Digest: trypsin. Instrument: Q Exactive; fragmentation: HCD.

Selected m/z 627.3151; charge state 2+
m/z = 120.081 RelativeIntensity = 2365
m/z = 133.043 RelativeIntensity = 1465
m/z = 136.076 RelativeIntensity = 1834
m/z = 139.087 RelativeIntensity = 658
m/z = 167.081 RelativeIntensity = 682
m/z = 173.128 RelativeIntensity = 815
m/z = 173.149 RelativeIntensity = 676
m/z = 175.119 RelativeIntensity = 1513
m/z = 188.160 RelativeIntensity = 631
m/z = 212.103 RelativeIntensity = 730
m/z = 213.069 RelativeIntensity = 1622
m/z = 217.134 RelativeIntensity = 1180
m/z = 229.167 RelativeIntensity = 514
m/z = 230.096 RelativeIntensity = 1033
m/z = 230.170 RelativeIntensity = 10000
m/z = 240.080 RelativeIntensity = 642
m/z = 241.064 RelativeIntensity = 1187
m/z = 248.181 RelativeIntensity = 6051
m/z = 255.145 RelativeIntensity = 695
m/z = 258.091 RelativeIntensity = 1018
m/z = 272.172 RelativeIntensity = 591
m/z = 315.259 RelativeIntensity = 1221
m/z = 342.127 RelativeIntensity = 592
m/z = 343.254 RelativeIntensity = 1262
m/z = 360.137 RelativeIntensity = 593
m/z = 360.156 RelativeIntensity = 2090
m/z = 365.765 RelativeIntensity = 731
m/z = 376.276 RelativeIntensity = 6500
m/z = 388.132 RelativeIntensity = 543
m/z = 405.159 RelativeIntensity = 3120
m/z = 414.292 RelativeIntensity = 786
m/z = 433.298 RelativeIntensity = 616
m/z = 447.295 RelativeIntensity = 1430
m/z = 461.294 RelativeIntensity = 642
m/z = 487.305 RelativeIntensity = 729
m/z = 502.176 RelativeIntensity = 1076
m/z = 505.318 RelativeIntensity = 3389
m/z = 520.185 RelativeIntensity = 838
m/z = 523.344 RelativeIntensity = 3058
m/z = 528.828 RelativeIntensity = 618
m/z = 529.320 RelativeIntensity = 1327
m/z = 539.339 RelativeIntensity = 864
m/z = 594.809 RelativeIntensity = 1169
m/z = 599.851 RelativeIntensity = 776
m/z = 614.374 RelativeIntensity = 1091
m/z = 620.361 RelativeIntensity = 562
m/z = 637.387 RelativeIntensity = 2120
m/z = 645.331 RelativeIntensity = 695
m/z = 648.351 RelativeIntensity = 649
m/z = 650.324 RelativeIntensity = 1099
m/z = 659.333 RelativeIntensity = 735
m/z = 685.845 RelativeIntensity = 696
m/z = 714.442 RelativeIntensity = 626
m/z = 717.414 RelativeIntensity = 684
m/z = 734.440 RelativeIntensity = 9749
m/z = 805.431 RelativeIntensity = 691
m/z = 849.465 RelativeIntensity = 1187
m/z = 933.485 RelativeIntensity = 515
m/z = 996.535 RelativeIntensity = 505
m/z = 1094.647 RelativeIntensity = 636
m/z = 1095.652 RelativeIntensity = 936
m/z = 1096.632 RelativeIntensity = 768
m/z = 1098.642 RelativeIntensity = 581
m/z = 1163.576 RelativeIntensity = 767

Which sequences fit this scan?
C[Carbamidomethyl]PFDPNFK[TMT6plex]
Certainty: confident
Runners-up: none close

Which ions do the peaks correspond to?
y1 at 376.28, y2 at 523.34, y3 at 637.39, y4 at 734.44, y5 at 849.47, y6 at 996.54, b2 at 258.09, b3 at 405.16, b4 at 520.19, y3-NH3 at 620.36, y4-NH3 at 717.41, b2-H2O at 240.08, b4-H2O at 502.18, a1 at 133.04, a2 at 230.10, int(PFD) at 360.16, Imm-F at 120.08, intact tag at 230.17